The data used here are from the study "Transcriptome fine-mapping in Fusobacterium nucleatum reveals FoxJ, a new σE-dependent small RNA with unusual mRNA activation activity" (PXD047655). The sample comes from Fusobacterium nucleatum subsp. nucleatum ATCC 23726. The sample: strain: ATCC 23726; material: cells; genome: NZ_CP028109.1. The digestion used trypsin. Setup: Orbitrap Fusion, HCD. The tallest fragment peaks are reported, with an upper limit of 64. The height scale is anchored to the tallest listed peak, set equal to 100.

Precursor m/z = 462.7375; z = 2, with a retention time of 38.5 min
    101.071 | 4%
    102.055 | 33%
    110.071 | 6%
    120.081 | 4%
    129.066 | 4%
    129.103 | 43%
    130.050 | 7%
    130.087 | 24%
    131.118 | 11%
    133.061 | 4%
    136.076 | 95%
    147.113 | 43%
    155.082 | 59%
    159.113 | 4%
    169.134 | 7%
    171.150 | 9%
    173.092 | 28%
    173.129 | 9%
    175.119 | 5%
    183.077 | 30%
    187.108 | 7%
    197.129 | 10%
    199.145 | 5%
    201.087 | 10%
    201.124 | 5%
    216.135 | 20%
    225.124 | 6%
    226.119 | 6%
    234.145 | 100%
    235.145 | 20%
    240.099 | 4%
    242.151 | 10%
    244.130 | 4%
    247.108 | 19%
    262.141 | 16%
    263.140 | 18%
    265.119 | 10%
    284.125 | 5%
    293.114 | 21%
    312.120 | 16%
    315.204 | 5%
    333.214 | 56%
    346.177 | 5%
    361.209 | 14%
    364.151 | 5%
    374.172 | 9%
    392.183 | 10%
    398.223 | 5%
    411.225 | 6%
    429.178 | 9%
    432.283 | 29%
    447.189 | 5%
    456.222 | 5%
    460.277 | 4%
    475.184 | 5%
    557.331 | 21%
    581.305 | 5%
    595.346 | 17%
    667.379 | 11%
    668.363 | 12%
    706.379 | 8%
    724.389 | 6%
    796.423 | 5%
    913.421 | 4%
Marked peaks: 147.113 [y1+ +K], 234.145 [y2+ +S], 333.214 [y3+ +V], 432.283 [y4+ +V], 595.346 [y5+ +Y], 724.389 [y6+ +E], 201.087 [b2+ +EA], 129.103 [y1-H2O+], 130.087 [y1-NH3+], 216.135 [y2-H2O+], 315.204 [y3-H2O+], 706.379 [y6-H2O+], 183.077 [b2-H2O+], 312.120 [b3-H2O+], 475.184 [b4-H2O+], 102.055 [a1+], 173.092 [a2+], 159.113 [int VS-CO], 171.150 [int VV-CO], 187.108 [int VS], 199.145 [int VV], 235.145 [int YV-CO], 263.140 [int YV], 265.119 [int EY-CO], 293.114 [int EY], 364.151 [int AEY], 374.172 [int EYV-H2O], 392.183 [int EYV], 136.076 [imm Y]
Rank 1: EAEYVVSK
Assignment confidence: high
Modified residues: none | Formula: C41H65N9O15 | Calculated mass: 923.4600 Da | Share of listed intensity explained: 69% | Cleavages seen: 6 of 7 | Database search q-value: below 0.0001 | Protein match: RelA/SpoT domain protein (HMPREF0397_1601, D5REG6) | Residues: 47-54 | Species: Fusobacterium nucleatum